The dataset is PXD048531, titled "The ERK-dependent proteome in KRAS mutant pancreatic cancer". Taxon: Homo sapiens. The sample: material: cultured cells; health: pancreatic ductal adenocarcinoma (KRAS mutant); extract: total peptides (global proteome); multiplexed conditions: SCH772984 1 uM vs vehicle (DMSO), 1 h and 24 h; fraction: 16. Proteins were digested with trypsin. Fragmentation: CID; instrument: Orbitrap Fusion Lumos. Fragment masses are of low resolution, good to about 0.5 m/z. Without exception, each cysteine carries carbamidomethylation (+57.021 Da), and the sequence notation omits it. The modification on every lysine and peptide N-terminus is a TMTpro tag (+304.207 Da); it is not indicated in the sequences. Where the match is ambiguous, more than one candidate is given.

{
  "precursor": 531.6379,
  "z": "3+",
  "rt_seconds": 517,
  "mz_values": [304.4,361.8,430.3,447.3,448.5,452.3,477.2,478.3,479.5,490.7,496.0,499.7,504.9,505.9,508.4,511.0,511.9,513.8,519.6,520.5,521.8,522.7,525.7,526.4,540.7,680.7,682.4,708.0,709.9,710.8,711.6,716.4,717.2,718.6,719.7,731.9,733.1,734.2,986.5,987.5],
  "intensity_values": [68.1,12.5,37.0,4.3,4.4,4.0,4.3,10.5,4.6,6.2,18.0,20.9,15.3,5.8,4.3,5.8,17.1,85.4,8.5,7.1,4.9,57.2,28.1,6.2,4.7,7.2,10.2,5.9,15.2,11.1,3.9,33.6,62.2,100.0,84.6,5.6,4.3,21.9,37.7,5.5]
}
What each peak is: y2^2 = 304.4; y3^2 = 361.8; y4^2 = 430.3; b2 = 477.2; b4 = 734.2; b6 = 986.5; b7^2 = 709.9; precursor-H2O^3 = 525.7; b6 iso1 = 987.5
Possible peptides:
#1 TAQEHDKR, secure
Modified residues: only the fixed ones
Calculated monoisotopic mass: 1591.8927 Da
Matched intensity: 27%
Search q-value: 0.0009
Source protein: Vacuolar protein sorting-associated protein VTA1 homolog (VTA1, Q9NP79)
Location: 23-30
Residues whose order the peaks leave open: T1-A2, Q3-E4